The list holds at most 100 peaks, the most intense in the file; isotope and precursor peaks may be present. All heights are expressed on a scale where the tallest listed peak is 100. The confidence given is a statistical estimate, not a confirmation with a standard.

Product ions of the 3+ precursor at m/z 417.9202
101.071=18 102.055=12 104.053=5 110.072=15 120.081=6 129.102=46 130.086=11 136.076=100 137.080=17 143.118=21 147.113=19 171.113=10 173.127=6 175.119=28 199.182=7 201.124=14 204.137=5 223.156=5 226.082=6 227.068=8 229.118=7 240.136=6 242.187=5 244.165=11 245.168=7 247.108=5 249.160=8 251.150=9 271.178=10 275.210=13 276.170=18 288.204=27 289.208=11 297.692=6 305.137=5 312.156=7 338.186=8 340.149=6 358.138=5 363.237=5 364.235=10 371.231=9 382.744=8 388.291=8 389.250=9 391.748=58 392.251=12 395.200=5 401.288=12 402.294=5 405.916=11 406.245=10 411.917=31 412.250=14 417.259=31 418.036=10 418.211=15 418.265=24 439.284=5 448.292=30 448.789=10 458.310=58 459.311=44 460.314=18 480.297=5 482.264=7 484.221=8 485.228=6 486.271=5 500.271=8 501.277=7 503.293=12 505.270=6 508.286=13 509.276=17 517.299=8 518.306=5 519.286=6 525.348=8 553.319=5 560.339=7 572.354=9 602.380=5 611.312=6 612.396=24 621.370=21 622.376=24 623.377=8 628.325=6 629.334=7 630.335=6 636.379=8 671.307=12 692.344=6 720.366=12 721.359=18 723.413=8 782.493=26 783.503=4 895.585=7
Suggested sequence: QDILGLSHIKK (high)
Theoretical neutral mass: 1250.7347 Da; Precursor mass error: +3.3 ppm; Explained intensity: 30%; Backbone bonds with an ion: 7 of 10; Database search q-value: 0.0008; Specificity: one end was not made by the enzyme; Order taken from the database: Q1-I3, L6-S7
Peak identities:
ion	m/z
y1 +K	147.113
y2 +K	275.210
y3 +I	388.291
y4 +H	525.348
y6 2+ +LS	363.237
y7 +G	782.493
y7 2+	391.748
y8 +L	895.585
y8 2+	448.292
b10 2+	553.319
y1-H2O	129.102
y1-NH3	130.086
y5-H2O 2+	297.692
y7-H2O 2+	382.744
y8-H2O 2+	439.284
b2-H2O	226.082
b2-NH3	227.068
b3-NH3	340.149
b5-H2O	509.276
a1	101.071
precursor-H2O 3+	411.917
int LGLS	371.231
immonium H	110.072
y7 2+ M+1	392.251
precursor-H2O 3+ M+1	412.250
y8 2+ M+1	448.789
y7 M+1	783.503

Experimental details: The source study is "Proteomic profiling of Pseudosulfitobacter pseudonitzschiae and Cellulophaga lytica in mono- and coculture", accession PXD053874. The study's record names Cellulophaga lytica and Pseudosulfitobacter pseudonitzschiae. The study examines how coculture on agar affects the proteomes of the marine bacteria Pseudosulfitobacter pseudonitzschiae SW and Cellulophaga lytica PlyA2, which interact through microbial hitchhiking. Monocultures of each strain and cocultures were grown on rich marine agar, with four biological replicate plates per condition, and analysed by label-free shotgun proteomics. Sample details: material: cells from agar colonies; medium: RMAR agar (1.2% agar). The proteins were cleaved with trypsin. Instrument: Orbitrap Exploris 480, HCD.